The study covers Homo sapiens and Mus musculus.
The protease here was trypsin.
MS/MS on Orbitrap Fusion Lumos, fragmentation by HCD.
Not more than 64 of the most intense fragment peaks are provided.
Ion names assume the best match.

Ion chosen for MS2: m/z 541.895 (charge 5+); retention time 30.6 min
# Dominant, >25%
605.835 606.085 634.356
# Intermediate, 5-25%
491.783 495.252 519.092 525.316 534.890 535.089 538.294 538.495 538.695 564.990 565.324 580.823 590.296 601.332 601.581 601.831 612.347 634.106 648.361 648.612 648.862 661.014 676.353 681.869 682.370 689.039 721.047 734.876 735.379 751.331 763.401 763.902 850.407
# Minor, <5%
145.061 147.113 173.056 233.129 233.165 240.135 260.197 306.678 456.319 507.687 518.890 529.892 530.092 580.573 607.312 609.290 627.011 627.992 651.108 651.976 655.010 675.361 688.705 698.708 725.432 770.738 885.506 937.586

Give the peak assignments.
145.061: a2, 147.113: y1, 173.056: b2, 260.197: y2, 306.678: y6++, 518.890: y24^5, 519.092: y24^5 isotope, 525.316: y5, 538.294: parent-H2O^5, 538.495: parent-NH3^5, 538.695: parent-NH3^5 isotope, 564.990: y15+++, 565.324: y15+++ isotope, 590.296: b16+++, 612.347: y6, 627.011: y17+++, 627.992: b17+++, 661.014: b18+++, 688.705: y19+++, 689.039: y19+++ isotope, 698.708: b19+++, 725.432: y7, 763.401: b14++, 763.902: b14++ isotope, 937.586: y9

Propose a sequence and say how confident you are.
{"DGITRVGQADAERRQDIVLSGAHIK": "near certain, 99%"}